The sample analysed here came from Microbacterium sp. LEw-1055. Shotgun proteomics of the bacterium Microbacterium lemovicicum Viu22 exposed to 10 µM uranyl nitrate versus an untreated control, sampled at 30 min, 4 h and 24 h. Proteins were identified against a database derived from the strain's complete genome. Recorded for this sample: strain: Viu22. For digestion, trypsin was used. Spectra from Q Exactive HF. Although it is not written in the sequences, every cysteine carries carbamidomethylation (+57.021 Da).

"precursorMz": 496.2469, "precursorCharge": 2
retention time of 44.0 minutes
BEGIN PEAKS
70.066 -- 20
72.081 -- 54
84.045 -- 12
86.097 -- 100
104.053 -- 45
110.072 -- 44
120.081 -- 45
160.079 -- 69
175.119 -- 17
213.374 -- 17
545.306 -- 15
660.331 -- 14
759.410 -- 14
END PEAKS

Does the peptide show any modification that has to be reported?
None.

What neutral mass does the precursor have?
Using (m/z − 1.00728) × 2, the mass is 990.479 Da.

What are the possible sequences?
MTVDLEQR
Assignment confidence: 99%

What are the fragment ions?
y1 (175.119), y4 (545.306), y5 (660.331), y6 (759.410), Imm-V (72.081), Imm-E-H2O (84.045), Imm-L/I (86.097), Imm-M (104.053)

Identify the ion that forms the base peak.
The signal at m/z 86.097 is annotated Imm-L/I: the immonium ion of leucine or isoleucine.

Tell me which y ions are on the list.
y1, y4, y5 and y6.

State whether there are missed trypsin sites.
No.